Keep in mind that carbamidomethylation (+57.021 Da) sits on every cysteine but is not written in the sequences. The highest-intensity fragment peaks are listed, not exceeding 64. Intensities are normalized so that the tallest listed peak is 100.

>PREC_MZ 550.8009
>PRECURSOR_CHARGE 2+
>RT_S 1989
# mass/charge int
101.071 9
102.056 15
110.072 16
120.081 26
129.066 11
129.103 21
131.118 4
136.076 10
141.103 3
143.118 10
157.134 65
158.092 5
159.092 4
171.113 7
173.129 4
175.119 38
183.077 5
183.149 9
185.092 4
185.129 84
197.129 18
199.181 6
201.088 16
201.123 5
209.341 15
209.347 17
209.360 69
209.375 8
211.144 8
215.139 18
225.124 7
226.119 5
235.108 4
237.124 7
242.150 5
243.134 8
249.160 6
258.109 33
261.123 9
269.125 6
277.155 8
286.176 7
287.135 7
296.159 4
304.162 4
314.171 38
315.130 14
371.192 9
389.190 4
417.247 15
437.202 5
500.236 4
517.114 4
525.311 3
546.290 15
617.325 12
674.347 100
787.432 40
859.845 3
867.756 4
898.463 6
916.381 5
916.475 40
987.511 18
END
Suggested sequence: LAEIGAELER (99%)
Molecular formula: C47H81N13O17
Theoretical neutral mass: 1099.5873 Da
Error: -0.1 ppm
Matched intensity: 66%
Cleavages seen: 9 of 9
Measured neutral mass: 1099.587 Da
Ions assigned: int(GA-CO) (101.071) | E immonium (102.056) | int(GA) (129.066) | int(IG-CO) (143.118) | a2+ (157.134) | y1-NH3+ (158.092) | int(IG) (171.113) | y1+ (175.119) | int(AE-H2O) (183.077) | b2+ (185.129) | int(AE) (201.088) | int(EI-CO) (215.139) | int(EI-H2O) (225.124) | int(IGA) (242.150) | int(EI) (243.134) | int(GAE) (258.109) | a3+ (286.176) | y2-NH3+ (287.135) | b3-H2O+ (296.159) | y2+ (304.162) | b3+ (314.171) | int(AEIG) (371.192) | y3+ (417.247) | y4+ (546.290) | y5+ (617.325) | y6+ (674.347) | y7+ (787.432) | y8-H2O+ (898.463) | y8+ (916.475) | y9+ (987.511)

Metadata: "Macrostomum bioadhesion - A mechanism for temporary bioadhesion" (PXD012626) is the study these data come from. Organism of origin: Macrostomum lignano. Recorded for this sample: strain: DV1. Digestion of the proteins employed trypsin. Fragment spectra were generated by HCD and measured on Q Exactive.